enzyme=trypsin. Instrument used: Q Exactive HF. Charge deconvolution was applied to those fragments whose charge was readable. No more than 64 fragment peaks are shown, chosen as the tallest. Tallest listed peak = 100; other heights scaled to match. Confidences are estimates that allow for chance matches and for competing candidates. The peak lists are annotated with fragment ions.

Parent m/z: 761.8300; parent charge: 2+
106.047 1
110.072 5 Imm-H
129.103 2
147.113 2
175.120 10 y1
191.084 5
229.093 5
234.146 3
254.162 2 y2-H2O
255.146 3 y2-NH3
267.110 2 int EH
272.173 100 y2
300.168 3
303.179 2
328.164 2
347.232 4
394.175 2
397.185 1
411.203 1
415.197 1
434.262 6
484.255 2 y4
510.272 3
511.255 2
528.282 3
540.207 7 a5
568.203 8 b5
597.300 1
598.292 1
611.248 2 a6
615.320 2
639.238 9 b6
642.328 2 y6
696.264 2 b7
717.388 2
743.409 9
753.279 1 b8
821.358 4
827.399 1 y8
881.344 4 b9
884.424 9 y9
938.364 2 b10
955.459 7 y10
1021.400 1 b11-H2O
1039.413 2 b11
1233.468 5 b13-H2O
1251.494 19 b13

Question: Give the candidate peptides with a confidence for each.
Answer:
  ADDEHAGGQGTPDPR (very high, 99%)

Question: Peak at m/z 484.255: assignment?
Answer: m/z 484.255: y4, the last 4 residues (PDPR), charge 1+.

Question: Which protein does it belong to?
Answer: DNA ligase-like protein (SRIMR7_08175, A0ABY3YWB2), residues 169 to 183.